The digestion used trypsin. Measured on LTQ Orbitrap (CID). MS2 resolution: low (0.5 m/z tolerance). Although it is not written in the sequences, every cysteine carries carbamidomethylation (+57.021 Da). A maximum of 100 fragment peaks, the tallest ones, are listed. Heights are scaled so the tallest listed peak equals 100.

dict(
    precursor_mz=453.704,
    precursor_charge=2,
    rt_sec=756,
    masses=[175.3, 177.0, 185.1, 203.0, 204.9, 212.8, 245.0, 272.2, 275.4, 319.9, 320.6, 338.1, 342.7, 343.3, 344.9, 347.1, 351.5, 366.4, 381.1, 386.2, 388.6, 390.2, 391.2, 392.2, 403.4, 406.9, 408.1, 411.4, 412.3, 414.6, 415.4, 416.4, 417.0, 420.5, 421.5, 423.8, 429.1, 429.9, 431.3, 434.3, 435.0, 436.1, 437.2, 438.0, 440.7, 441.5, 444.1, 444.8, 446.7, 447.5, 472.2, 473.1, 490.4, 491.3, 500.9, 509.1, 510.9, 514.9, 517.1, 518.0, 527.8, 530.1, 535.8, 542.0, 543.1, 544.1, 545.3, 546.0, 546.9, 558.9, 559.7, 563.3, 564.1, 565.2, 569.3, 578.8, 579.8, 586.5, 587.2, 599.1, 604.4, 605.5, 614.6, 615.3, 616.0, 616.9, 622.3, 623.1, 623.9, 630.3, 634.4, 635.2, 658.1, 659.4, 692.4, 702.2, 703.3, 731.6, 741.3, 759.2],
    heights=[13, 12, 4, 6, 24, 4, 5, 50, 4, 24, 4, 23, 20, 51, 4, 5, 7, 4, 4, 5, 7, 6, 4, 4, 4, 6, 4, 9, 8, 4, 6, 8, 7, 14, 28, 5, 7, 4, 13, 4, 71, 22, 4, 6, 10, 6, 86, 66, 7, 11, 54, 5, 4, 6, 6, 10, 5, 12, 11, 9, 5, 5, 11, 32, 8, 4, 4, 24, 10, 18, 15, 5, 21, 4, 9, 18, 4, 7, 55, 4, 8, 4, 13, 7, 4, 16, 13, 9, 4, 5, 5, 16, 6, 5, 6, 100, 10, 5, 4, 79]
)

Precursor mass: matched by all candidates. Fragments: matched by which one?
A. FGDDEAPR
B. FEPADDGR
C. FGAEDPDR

(A)
Counting the matched b and y ions gives 13 for A, 5 for B and 6 for C.

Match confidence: 0.99
Annotated peaks: y2 at 272.2 | y3 at 343.3 | y4 at 472.2 | y5 at 587.2 | y6 at 702.2 | y7 at 759.2 | b2 at 204.9 | b3 at 319.9 | b4 at 435.0 | b5 at 564.1 | b6 at 635.2 | y7-H2O at 741.3 | b4-H2O at 417.0 | a2 at 177.0 | parent-H2O++ at 444.8 | b4 isotope at 436.1 | y4 isotope at 473.1 | b5 isotope at 565.2 | y6 isotope at 703.3